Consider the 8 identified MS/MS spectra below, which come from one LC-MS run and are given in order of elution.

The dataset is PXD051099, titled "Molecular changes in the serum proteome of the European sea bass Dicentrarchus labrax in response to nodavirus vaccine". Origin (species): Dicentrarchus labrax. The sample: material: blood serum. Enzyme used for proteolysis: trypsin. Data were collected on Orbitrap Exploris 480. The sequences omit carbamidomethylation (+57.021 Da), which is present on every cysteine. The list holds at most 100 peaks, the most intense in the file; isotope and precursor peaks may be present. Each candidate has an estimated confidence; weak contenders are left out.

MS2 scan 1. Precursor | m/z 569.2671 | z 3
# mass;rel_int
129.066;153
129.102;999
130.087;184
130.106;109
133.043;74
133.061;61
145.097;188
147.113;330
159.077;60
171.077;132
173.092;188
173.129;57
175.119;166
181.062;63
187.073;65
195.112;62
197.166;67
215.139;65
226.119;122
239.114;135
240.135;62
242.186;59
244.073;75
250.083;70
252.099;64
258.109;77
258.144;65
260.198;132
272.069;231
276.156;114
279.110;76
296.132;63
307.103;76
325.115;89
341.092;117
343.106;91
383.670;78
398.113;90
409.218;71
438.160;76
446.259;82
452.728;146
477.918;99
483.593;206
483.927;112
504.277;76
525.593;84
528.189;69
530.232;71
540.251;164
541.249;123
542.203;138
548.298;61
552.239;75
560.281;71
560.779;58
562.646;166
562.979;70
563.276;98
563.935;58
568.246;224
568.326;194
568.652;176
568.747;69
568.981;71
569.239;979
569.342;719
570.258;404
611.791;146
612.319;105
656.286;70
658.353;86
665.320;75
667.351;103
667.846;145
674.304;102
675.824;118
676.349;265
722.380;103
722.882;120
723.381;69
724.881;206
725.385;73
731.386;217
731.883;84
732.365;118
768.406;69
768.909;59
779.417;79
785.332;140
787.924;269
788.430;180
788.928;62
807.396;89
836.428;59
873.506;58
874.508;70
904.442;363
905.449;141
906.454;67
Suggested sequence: QCAGEKQPMTEAVEK, probability 0.99
Modifications: only the fixed ones
Bonds covered: 7 of 14
Protein match: Macrophage stimulating 1 (mst1, A0A8P4K5J9)
Fragment matches: y1+ +K (147.113) | y2+ +E (276.156) | y4+ +AV (446.259) | y6+ +TE (676.349) | y7+ +M (807.396) | y8+ +P (904.442) | y8++ (452.728) | b6+ (674.304) | y1-H2O+ (129.102) | y1-NH3+ (130.087) | y2-H2O+ (258.144) | y6-H2O+ (658.353) | y12-NH3++ (665.320) | b2-NH3+ (272.069) | b3-NH3+ (343.106) | b5-H2O+ (528.189) | b6-H2O+ (656.286) | b7-NH3+ (785.332) | precursor-H2O+++ (563.276) | int AGE (258.109) | int PMTEA (530.232) | imm. C(cam) (133.043) | y1-H2O+ isotope (130.106) | y8+ isotope (905.449) | y8+ 2nd isotope (906.454)

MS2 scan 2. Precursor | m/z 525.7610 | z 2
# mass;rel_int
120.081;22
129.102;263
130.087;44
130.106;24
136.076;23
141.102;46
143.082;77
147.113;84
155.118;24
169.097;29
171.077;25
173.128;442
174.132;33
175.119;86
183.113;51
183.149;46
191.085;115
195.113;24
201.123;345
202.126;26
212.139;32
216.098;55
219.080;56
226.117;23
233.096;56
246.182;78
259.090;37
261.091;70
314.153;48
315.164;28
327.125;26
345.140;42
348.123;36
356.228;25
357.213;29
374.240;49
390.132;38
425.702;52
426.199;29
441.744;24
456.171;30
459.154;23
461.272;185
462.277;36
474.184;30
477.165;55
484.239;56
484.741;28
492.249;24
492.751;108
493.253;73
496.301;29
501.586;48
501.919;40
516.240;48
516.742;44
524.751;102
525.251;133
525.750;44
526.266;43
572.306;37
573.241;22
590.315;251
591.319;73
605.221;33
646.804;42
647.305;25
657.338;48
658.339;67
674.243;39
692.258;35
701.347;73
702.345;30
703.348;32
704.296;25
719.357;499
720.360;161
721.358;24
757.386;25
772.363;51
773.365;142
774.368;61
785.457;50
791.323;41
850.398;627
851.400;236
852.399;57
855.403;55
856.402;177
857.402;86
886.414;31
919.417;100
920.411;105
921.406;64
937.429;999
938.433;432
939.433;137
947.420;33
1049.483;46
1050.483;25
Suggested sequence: ISMEESQVK, probability 0.99
Modifications: none
Bonds covered: 8 of 8
Protein match: Vitellogenin domain-containing protein (pum2, A0A8C4GTF6)
Fragment matches: y1+ +K (147.113) | y2+ +V (246.182) | y3+ +Q (374.240) | y4+ +S (461.272) | y5+ +E (590.315) | y6+ +E (719.357) | y7+ +M (850.398) | y7++ (425.702) | y8+ +S (937.429) | b2+ +IS (201.123) | y1-H2O+ (129.102) | y1-NH3+ (130.087) | y3-H2O+ (356.228) | y3-NH3+ (357.213) | y5-H2O+ (572.306) | y6-H2O+ (701.347) | y8-H2O+ (919.417) | y8-NH3+ (920.411) | b2-H2O+ (183.113) | b3-H2O+ (314.153) | a2+ (173.128) | int SM-CO (191.085) | int SQ (216.098) | int SM (219.080) | int ME-CO (233.096) | int ME (261.091) | int SQV (315.164) | int ESQ (345.140) | int SME (348.123) | int MEE (390.132) | int EESQ (474.184) | int SMEE (477.165) | y1-H2O+ isotope (130.106) | a2+ isotope (174.132) | b2+ isotope (202.126) | y4+ isotope (462.277) | y5+ isotope (591.319) | y6-H2O+ isotope (702.345) | y6+ isotope (720.360) | y6+ 2nd isotope (721.358) | y7+ isotope (851.400) | y7+ 2nd isotope (852.399) | y8-NH3+ isotope (921.406) | y8+ isotope (938.433) | y8+ 2nd isotope (939.433)

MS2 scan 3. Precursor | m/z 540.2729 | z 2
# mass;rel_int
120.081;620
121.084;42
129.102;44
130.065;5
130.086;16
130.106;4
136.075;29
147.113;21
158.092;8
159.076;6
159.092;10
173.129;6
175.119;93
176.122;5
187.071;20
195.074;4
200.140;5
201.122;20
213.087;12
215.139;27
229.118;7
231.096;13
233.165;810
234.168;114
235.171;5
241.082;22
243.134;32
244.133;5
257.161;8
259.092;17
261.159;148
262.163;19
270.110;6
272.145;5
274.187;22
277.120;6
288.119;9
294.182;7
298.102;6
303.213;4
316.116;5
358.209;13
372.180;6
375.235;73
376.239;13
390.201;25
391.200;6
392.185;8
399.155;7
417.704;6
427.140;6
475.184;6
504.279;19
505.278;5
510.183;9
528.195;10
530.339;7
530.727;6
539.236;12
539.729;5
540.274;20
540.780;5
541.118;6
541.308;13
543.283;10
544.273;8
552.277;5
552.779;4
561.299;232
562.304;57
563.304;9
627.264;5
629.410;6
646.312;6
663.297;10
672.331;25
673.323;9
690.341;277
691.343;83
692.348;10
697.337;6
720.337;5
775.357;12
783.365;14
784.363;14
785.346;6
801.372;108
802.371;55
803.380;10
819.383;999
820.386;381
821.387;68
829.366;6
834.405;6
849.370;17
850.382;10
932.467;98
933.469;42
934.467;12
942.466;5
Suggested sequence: FIEEGETVR, probability 0.99
Modifications: none
Bonds covered: 8 of 8
Protein match: Sushi domain-containing protein (LOC127362481, A0A8P4GD71)
Fragment matches: y1+ +R (175.119) | y2+ +V (274.187) | y3+ +T (375.235) | y4+ +E (504.279) | y5+ +G (561.299) | y6+ +E (690.341) | y7+ +E (819.383) | y8+ +I (932.467) | b2+ +FI (261.159) | b3+ +E (390.201) | y1-NH3+ (158.092) | y2-NH3+ (257.161) | y3-NH3+ (358.209) | y5-H2O+ (543.283) | y5-NH3+ (544.273) | y5-H2O++ (272.145) | y6-H2O+ (672.331) | y7-H2O+ (801.372) | a2+ (233.165) | precursor++ (540.274) | int EG-CO (159.076) | int TV-CO (173.129) | int EG (187.071) | int TV (201.122) | int ET-H2O (213.087) | int IE-CO (215.139) | int ET (231.096) | int EE-H2O (241.082) | int IE (243.134) | int EE (259.092) | int GET-H2O (270.110) | int GET (288.119) | int EEG-H2O (298.102) | int EEG (316.116) | imm. F (120.081) | imm. F isotope (121.084) | y1+ isotope (176.122) | a2+ isotope (234.168) | a2+ 2nd isotope (235.171) | b2+ isotope (262.163) | y3+ isotope (376.239) | y4+ isotope (505.278) | precursor++ isotope (540.780) | y5+ isotope (562.304) | y5+ 2nd isotope (563.304) | y6+ isotope (691.343) | y6+ 2nd isotope (692.348) | y7-H2O+ isotope (802.371) | y7-H2O+ 2nd isotope (803.380) | y7+ isotope (820.386) | y7+ 2nd isotope (821.387) | y8+ isotope (933.469) | y8+ 2nd isotope (934.467)

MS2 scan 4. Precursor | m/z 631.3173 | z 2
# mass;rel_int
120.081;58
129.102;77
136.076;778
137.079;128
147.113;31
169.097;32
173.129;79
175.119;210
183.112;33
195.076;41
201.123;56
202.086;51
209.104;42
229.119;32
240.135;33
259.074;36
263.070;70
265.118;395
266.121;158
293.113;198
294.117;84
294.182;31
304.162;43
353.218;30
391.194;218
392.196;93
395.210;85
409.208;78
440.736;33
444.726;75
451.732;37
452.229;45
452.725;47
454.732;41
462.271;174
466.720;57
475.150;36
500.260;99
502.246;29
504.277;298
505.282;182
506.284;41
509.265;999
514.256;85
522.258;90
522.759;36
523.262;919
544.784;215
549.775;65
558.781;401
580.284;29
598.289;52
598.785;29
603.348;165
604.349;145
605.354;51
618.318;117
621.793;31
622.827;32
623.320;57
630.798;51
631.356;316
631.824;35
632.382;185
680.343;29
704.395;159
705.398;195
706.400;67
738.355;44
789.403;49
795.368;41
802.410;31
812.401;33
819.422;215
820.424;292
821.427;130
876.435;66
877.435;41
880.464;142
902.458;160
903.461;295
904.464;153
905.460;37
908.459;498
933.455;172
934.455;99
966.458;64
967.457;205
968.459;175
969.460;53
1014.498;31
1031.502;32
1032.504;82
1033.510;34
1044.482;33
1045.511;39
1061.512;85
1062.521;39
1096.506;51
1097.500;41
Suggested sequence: VTQGSSNNWLR, probability 0.90
Modifications: none
Bonds covered: 5 of 10
Fragment matches: y1+ +R (175.119) | y6+ (789.403) | y7+ +S (876.435) | y8+ +G (933.455) | y9+ +Q (1061.512) | b2+ +VT (201.123) | y9-NH3+ (1044.482) | y9-H2O++ (522.258) | b2-H2O+ (183.112) | a2+ (173.129) | y9-H2O++ isotope (522.759) | y7+ isotope (877.435) | y8+ isotope (934.455) | y9+ isotope (1062.521)
Likely also present: YEM(ox)DTVLSER, 2+, precursor 629.78. Ions: b2+ (293.113) | y2+ (304.162) | y3+ (391.194) | y4+ (504.277) | y5+ (603.348) | y6+ (704.395) | y7+ (819.422) | y8+ (966.458)

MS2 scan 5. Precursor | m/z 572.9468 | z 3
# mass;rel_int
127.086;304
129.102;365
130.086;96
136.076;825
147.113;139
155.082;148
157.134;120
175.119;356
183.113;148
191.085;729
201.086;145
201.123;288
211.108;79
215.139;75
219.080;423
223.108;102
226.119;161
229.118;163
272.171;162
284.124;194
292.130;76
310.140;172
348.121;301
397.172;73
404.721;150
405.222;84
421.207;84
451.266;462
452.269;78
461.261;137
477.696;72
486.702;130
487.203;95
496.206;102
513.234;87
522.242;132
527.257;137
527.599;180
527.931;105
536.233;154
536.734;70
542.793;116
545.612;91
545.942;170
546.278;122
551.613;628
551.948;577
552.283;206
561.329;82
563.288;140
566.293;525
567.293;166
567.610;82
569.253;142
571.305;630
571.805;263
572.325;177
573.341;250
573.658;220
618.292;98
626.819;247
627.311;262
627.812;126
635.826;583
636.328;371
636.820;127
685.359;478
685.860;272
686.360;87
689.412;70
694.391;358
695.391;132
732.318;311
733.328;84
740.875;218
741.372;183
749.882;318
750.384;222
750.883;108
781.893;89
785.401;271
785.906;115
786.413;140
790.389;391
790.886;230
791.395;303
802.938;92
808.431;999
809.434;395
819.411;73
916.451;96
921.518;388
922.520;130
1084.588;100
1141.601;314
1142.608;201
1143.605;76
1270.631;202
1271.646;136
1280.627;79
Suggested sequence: M(ox)AEVEGYINKDYLR, probability 0.99
Modifications: oxidation on M1
Bonds covered: 12 of 13
Protein match: Serpin domain-containing protein (LOC127368456, A0A8C4H2Q1)
Fragment matches: y1+ +R (175.119) | y3+ +YL (451.266) | y4+ +D (566.293) | y5+ +K (694.391) | y6+ +N (808.431) | y6++ (404.721) | y7+ +I (921.518) | y7++ (461.261) | y8+ +Y (1084.588) | y8++ (542.793) | y9+ +G (1141.601) | y9++ (571.305) | y10++ +E (635.826) | y11++ +V (685.359) | y12++ +E (749.882) | y13++ +A (785.401) | b2+ +M(ox)A (219.080) | b3+ +E (348.121) | y10-H2O++ (626.819) | y10-NH3++ (627.311) | y12-H2O++ (740.875) | b2-CH4SO+ (155.082) | b3-CH4SO+ (284.124) | b7-CH4SO+ (732.318) | a2+ (191.085) | precursor-CH4SO+++ (551.613) | int AE (201.086) | int EV-CO (201.123) | int EV-H2O (211.108) | int EV (229.118) | imm. Y (136.076) | y6++ isotope (405.222) | y3+ isotope (452.269) | precursor-CH4SO+++ isotope (551.948) | precursor-CH4SO+++ 2nd isotope (552.283) | y4+ isotope (567.293) | y9++ isotope (571.805) | y10-NH3++ isotope (627.812) | y10++ isotope (636.328) | y11++ isotope (685.860) | y11++ 2nd isotope (686.360) | y5+ isotope (695.391) | b7-CH4SO+ isotope (733.328) | y12-H2O++ isotope (741.372) | y12++ isotope (750.384) | y12++ 2nd isotope (750.883) | y13++ isotope (785.906) | y13++ 2nd isotope (786.413) | y6+ isotope (809.434) | y7+ isotope (922.520) | y9+ isotope (1142.608) | y9+ 2nd isotope (1143.605)

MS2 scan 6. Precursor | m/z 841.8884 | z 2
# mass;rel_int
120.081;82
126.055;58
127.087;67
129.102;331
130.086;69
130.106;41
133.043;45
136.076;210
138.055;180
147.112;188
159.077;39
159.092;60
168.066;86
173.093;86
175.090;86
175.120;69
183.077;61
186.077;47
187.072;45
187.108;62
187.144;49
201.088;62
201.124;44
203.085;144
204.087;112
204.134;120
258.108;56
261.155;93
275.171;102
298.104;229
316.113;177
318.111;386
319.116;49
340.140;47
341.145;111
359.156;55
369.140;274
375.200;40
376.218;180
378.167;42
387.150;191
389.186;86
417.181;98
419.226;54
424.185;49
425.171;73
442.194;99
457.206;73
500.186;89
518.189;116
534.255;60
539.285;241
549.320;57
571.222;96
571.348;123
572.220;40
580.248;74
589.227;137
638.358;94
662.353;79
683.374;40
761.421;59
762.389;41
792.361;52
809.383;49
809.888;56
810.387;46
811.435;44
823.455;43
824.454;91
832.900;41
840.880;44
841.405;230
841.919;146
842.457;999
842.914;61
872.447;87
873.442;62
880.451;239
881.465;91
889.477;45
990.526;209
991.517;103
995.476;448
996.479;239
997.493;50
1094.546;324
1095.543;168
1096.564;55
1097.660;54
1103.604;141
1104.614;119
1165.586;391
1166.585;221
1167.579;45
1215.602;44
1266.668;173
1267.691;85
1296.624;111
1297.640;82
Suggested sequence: EADAMAVDGGQVYTAGK, probability 0.99
Modifications: none
Bonds covered: 12 of 16
Fragment matches: y1+ +K (147.112) | y2+ +G (204.134) | y3+ +A (275.171) | y4+ +T (376.218) | y5+ +Y (539.285) | y9+ (880.451) | y10+ +D (995.476) | y11+ +V (1094.546) | y12+ +A (1165.586) | y13+ +M (1296.624) | b2+ +EA (201.088) | b3+ +D (316.113) | b4+ +A (387.150) | b5+ +M (518.189) | b6+ +A (589.227) | y1-H2O+ (129.102) | y1-NH3+ (130.086) | y2-NH3+ (187.108) | b2-H2O+ (183.077) | b3-H2O+ (298.104) | b4-H2O+ (369.140) | b6-H2O+ (571.222) | a2+ (173.093) | a4+ (359.156) | int AD-CO (159.077) | int AM-CO (175.090) | int AD (187.072) | int AM (203.085) | int ADA (258.108) | int DAM (318.111) | int MAVD (417.181) | imm. Y (136.076) | y1-H2O+ isotope (130.106) | int DAM isotope (319.116) | y10+ isotope (996.479) | y11+ isotope (1095.543) | y12+ isotope (1166.585) | y12+ 2nd isotope (1167.579)

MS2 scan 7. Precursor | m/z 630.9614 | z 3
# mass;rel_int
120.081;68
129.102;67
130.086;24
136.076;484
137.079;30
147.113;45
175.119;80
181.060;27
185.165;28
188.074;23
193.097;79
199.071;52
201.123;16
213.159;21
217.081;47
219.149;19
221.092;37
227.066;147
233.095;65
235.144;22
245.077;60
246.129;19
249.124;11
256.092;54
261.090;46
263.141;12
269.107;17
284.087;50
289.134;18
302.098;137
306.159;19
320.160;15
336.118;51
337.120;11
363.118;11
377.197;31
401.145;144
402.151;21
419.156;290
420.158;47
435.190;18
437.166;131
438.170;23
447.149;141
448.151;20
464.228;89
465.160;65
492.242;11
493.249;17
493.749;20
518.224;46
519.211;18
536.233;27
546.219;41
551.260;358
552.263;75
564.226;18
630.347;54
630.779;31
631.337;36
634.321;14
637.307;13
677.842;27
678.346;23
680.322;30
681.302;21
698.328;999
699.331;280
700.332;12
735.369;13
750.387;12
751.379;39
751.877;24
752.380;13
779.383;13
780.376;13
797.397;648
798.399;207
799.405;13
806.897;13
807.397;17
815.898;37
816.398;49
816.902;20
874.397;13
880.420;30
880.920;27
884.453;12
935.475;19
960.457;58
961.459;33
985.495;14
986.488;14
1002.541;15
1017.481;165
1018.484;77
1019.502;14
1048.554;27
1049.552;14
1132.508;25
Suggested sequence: MEEFSTFQRPFSQEK, probability 0.90
Modifications: none
Bonds covered: 8 of 14
Fragment matches: y1+ +K (147.113) | y4++ +SQE (246.129) | y6+ +PF (735.369) | y10++ (634.321) | y11++ +S (677.842) | y12++ +F (751.379) | y13++ +E (815.898) | y14++ +E (880.420) | b2+ +ME (261.090) | y1-H2O+ (129.102) | y1-NH3+ (130.086) | y13-H2O++ (806.897) | a2+ (233.095) | imm. F (120.081) | y11++ isotope (678.346) | y12++ isotope (751.877) | y12++ 2nd isotope (752.380) | y13-H2O++ isotope (807.397) | y13++ isotope (816.398) | y13++ 2nd isotope (816.902) | y14++ isotope (880.920)
Likely also present: EDGYVFSSAMR, 2+, precursor 631.28. Ions: y1+ (175.119) | b2+ (245.077) | b3+ (302.098) | y2+ (306.159) | y3+ (377.197) | y4+ (464.228) | b4+ (465.160) | y5+ (551.260) | y6+ (698.328) | y7+ (797.397) | y8+ (960.457) | y9+ (1017.481) | y10+ (1132.508)

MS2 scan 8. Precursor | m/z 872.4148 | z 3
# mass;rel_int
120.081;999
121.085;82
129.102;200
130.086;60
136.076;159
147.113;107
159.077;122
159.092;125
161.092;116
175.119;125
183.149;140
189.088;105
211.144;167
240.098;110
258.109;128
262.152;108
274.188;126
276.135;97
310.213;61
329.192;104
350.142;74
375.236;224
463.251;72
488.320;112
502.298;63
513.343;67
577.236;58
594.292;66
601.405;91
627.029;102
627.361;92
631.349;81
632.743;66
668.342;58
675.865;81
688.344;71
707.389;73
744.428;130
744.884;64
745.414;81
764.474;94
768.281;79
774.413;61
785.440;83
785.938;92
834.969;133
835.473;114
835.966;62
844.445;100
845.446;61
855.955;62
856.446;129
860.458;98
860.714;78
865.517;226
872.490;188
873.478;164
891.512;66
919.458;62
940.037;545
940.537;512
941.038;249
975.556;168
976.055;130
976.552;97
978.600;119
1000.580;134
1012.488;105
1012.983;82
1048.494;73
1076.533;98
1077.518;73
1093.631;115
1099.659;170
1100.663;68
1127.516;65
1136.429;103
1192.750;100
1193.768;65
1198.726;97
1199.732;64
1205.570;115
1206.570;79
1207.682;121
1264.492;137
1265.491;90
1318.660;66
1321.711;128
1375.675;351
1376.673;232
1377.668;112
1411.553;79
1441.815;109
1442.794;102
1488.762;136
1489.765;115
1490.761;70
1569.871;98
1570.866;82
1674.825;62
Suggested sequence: TGFGSAAGEYWLGLETMHLMTQSK, probability 0.99
Modifications: none
Bonds covered: 15 of 23
Fragment matches: y1+ +K (147.113) | y4+ +TQS (463.251) | y5+ +M (594.292) | y6+ +L (707.389) | y7+ +H (844.445) | y9+ +TM (1076.533) | y10+ +E (1205.570) | y11+ +L (1318.660) | y12+ +G (1375.675) | y12++ (688.344) | y13+ +L (1488.762) | y13++ (744.884) | y14+ +W (1674.825) | y15++ +Y (919.458) | y17++ +GE (1012.488) | b2+ +TG (159.077) | b21++ (1127.516) | y1-H2O+ (129.102) | y1-NH3+ (130.086) | int AGE-H2O (240.098) | int AGE (258.109) | imm. F (120.081) | imm. Y (136.076) | imm. W (159.092) | imm. F isotope (121.085) | y7+ isotope (845.446) | y17++ isotope (1012.983) | y10+ isotope (1206.570) | y12+ isotope (1376.673) | y12+ 2nd isotope (1377.668) | y13+ isotope (1489.765) | y13+ 2nd isotope (1490.761)